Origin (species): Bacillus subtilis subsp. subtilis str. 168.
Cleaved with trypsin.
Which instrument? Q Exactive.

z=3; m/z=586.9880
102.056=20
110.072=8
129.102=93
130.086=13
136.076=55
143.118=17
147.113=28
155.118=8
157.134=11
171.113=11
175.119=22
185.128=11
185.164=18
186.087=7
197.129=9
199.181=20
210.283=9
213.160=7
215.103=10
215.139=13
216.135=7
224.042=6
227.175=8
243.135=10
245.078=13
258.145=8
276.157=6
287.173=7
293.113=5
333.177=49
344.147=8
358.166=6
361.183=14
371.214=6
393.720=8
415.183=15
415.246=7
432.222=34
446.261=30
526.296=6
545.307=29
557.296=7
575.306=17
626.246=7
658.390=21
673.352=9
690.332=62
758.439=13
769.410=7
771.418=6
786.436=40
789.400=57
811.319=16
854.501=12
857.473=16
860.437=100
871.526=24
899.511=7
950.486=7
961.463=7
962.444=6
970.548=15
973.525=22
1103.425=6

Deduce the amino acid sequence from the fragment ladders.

The precursor ion (m/z 586.9880, charge 3+) has a neutral mass of 1757.942 Da.

In the y series, reading runs from the C-terminus and begins at water plus a proton (19.018):
y1 147.113: +128.095 = K
y2 276.157: +129.044 = E
y3 333.177: +57.020 = G
y4 446.261: +113.084 = L/I
y5 575.306: +129.045 = E
y6 690.332: +115.026 = D
y7 789.400: +99.068 = V
y8 860.437: +71.037 = A
y9 973.525: +113.088 = L/I
Gap from the last y ion to MH+: 785.42 = an unread stretch

b series, N-terminal end first, starting from the mass of a proton (1.007):
b(n) 287.173: +286.166 = an unread stretch
b(n) 673.352: +386.179 = an unread stretch
b(n) 786.436: +113.084 = L/I

Together the steps give [286.166 Da][386.179 Da]LLAVDELGEK, with each open stretch written as its mass. Mass does not tell L from I, so L stands for either.

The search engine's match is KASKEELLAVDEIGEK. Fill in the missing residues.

- KAS: calculated 286.164, observed 286.166
- KEE: calculated 386.180, observed 386.179
Whole peptide: calculated 1757.941 Da, measured 1757.942.

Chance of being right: 0.99
Peak assignments: 102.06 imm(E); 129.10 y(1)-H2O; 130.09 y(1)-NH3; 143.12 AV-CO internal; 147.11 y(1); 157.13 LA-CO internal; 171.11 AV internal; 185.13 LA internal; 199.18 LL-CO internal; 215.10 VD internal; 215.14 EL-CO internal; 216.14 SK internal; 227.18 LL internal; 243.14 EL internal; 245.08 DE internal; 258.15 y(2)-H2O; 276.16 y(2); 287.17 b(3); 333.18 y(3); 344.15 VDE internal; 393.72 b(7)++; 415.18 AVDE internal; 446.26 y(4); 526.30 b(5)-H2O; 557.30 y(5)-H2O; 575.31 y(5); 673.35 b(6); 690.33 y(6); 758.44 a(7); 769.41 b(7)-NH3; 786.44 b(7); 789.40 y(7); 860.44 y(8); 973.53 y(9)